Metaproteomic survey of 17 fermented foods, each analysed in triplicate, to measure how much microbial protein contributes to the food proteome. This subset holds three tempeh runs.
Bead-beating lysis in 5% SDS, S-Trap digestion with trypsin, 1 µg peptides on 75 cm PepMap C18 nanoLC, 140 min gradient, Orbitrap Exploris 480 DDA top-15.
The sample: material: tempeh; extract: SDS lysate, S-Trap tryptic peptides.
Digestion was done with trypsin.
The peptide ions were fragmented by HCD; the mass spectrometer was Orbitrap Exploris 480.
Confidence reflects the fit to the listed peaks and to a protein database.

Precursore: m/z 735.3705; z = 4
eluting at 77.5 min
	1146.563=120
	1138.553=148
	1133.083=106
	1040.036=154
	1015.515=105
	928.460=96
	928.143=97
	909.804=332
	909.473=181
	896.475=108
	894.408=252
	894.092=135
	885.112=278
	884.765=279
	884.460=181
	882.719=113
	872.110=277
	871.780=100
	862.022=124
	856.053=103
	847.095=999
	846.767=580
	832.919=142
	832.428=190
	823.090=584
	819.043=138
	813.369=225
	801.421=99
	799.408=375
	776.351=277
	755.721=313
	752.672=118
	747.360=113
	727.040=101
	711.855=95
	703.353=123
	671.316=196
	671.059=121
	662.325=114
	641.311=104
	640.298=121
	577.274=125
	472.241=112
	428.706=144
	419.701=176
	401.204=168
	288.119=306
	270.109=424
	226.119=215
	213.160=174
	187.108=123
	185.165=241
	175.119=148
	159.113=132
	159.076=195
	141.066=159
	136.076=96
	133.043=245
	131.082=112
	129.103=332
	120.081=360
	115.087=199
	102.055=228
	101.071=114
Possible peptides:
#1 ASELAAMSVDTAKGLAAAAAGENAKEYTAR - 90%
Chemical formula: C123H204N36O45S
Explained intensity: 46%
Bond coverage: 13 of 29
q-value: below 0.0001
Neutral mass: 2937.453 Da
Order not shown by the fragments: A1-S2, S8-V9, D10-A12, G14-L15, G21-A29
Marked peaks: 102.06 is E immonium, 131.08 is a(2), 136.08 is Y immonium, 141.07 is b(2)-H2O, 159.08 is b(2), 175.12 is y(1), 270.11 is b(3)-H2O, 288.12 is b(3), 401.20 is b(4), 472.24 is b(5), 703.35 is y(14)-NH3++, 711.86 is y(14)++, 747.36 is y(15)++, 755.72 is y(23)+++, 799.41 is y(24)+++, 823.09 is y(25)+++, 832.43 is y(17)++, 846.77 is y(26)+++, 847.10 is y(26)+++ isotope, 884.46 is y(27)+++, 896.48 is y(18)++, 1040.04 is y(21)++, 1133.08 is y(23)++, 1138.55 is y(10)